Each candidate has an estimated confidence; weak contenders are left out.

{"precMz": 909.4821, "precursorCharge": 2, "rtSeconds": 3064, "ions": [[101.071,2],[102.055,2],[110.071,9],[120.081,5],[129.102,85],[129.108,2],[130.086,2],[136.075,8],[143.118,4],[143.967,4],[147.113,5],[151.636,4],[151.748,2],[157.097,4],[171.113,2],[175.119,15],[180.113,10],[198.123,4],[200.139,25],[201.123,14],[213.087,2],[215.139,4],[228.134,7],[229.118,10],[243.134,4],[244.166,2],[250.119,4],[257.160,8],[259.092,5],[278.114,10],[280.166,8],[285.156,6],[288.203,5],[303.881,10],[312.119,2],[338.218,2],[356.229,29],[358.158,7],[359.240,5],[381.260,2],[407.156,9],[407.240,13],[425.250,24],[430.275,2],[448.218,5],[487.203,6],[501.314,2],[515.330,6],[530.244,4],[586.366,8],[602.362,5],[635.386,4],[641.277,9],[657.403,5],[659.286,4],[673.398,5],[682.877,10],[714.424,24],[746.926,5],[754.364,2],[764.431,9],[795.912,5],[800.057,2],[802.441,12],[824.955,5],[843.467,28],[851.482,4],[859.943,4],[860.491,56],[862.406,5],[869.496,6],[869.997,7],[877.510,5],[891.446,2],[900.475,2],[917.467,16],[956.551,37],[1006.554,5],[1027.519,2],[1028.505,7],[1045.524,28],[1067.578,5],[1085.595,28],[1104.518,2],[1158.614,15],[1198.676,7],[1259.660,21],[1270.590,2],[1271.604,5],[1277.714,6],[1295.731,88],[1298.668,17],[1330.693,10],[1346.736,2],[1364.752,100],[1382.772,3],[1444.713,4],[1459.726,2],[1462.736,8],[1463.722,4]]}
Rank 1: VGAKS[Phospho]PLEIEGAAGGLLR - 0.99
Mods: phosphorylation on S5; Elemental formula: C76H133N22O27P; Calculated monoisotopic mass: 1816.9448 Da; Mass error: +2.7 ppm; Bond coverage: 15 of 17; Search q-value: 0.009; From protein: Unconventional myosin-XVIIIb (MYO18B, Q8IUG5); Position in protein: 2305-2322; Residues the ladder does not order: G14-L16
Fragment annotation:
  175.119 y1
  288.203 y2
  515.330 y5
  586.366 y6
  657.403 y7
  714.424 y8
  843.467 y9
  956.551 y10
  1085.595 y11
  1198.676 y12
  1295.731 y13
  1462.736 y14
  795.912 y15^2
  859.943 y17^2
  157.097 b2
  228.134 b3
  356.229 b4
  862.406 b8
  1067.578 y11-H2O
  1277.714 y13-H2O
  1364.752 y14-H3PO4
  1444.713 y14-H2O
  682.877 y14-H3PO4^2
  746.926 y15-H3PO4^2
  338.218 b4-H2O
  425.250 b5-H3PO4
  635.386 b7-H3PO4
  764.431 b8-H3PO4
  877.510 b9-H3PO4
  1006.554 b10-H3PO4
  129.102 a2
  200.139 a3
  860.491 p-H3PO4^2
  900.475 p-H2O^2
  143.118 internal GL-CO
  171.113 internal GL
  215.139 internal LE-CO
  243.134 internal LE
  257.160 internal GAK
  102.055 E immonium

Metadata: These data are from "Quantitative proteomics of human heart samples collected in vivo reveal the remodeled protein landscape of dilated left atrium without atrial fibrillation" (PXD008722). Sample: Homo sapiens. Tissue homogenized, TCA precipitated, reduced/alkylated, Lys-C/trypsin in-solution digest, C18 SepPak desalting, high-pH reversed-phase prefractionation into 12 fractions; nano-LC C18 1 h gradient, Q Exactive HF, positive ESI, data-dependent Top12 HCD. The sample: material: right atrium biopsy; clinical group: mitral valve regurgitation; fraction: 10. Proteins were digested with trypsin. Acquired with HCD fragmentation.